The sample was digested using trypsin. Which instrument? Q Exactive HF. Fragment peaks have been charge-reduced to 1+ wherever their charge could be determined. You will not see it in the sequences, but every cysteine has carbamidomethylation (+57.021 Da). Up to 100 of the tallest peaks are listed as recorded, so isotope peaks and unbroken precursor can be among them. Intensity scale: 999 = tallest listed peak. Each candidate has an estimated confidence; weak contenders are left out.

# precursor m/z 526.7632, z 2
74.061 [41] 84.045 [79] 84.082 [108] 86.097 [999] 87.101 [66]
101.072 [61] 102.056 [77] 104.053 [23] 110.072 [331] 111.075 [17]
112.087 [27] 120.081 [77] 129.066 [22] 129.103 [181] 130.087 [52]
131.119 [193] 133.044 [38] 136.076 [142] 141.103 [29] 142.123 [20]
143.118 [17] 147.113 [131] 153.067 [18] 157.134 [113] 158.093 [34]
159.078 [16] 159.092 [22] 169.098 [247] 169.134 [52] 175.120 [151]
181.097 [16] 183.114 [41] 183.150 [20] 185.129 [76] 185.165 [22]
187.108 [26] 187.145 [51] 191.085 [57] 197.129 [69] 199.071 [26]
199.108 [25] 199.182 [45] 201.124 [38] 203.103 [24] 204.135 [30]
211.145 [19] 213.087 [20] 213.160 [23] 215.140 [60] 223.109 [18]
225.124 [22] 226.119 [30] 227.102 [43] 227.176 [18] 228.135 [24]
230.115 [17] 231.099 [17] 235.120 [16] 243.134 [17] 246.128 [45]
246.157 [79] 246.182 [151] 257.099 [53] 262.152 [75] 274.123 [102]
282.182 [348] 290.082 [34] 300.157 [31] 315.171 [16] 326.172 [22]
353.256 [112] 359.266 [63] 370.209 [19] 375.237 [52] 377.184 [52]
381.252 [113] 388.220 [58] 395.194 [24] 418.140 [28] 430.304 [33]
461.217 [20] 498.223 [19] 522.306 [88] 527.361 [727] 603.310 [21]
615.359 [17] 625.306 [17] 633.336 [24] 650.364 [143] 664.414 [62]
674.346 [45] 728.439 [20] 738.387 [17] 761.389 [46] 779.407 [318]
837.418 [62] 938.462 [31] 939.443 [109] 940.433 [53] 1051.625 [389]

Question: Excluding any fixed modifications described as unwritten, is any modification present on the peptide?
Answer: None.

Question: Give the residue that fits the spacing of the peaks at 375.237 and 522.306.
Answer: A gap of 147.069 fits phenylalanine (F), residue mass 147.068.

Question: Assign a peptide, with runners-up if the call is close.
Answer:
1. LCEQFLSR [0.99]

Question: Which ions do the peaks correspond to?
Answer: imm E-H2O 84.05, imm L/I 86.10, imm L/I+i 87.10, imm Q 101.07, imm E 102.06, imm R-NH3 112.09, imm F 120.08, imm C(cam) 133.04, y1-NH3 158.09, y1 175.12, a2 246.13, y2 262.15, b2 274.12, y3 375.24, int CEQ 418.14, y7-H2O^2 461.22, y4 522.31, y5-NH3 633.34, y5 650.36, y6 779.41, y7 939.44

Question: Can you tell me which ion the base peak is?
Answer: What appears at m/z 86.097 is imm L/I, namely the immonium ion of leucine or isoleucine.